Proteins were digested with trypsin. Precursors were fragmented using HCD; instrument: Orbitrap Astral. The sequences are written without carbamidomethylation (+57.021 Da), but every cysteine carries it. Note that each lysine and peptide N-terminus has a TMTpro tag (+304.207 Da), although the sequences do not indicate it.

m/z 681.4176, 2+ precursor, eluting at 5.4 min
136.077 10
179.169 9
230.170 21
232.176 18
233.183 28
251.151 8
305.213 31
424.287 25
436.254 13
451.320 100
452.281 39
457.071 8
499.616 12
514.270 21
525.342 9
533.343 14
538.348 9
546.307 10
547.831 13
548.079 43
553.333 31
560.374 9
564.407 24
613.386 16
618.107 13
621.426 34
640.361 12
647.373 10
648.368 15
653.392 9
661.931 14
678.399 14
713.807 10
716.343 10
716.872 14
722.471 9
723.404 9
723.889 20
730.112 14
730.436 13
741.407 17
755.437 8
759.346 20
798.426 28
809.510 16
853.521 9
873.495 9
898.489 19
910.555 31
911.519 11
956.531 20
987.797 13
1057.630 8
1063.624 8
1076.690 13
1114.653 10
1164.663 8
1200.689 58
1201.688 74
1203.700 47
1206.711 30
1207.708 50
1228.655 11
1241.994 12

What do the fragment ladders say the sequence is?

The uncharged mass of the precursor at m/z 681.4176 (2+) is 1360.821 Da.

y series, read from the C-terminus, beginning at water plus a proton (19.018):
y1 451.320: +432.302 = K(+304.21)
y2 564.407: +113.087 = L/I
y3 621.426: +57.019 = G
y4 722.471: +101.045 = T
y5 809.510: +87.039 = S
y6 910.555: +101.045 = T
Between the last y ion and the whole peptide (MH+): 451.27 = F with the terminal +304.21

Series: b; read from: N-terminus; start: a proton (1.007):
b1 452.281: +451.274 = F with the terminal +304.21
b2 553.333: +101.052 = T
b3 640.361: +87.028 = S
b4 741.407: +101.046 = T
b5 798.426: +57.019 = G
b6 911.519: +113.093 = L/I
End of the b ladder to MH+ - H2O: 432.30 = K(+304.21)

Result: FTSTGLK, 1360.821 Da (calculated). The mass differences alone cannot distinguish L from I.

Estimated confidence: very high, 99%
Explained peaks:
- intact tag, 305.213
- a1, 424.287
- y1, 451.320
- b1, 452.281
- a2, 525.342
- b2, 553.333
- y2, 564.407
- y3, 621.426
- b3, 640.361
- y4, 722.471
- b4-H2O, 723.404
- b4, 741.407
- b5, 798.426
- y5, 809.510
- y6, 910.555
- b6, 911.519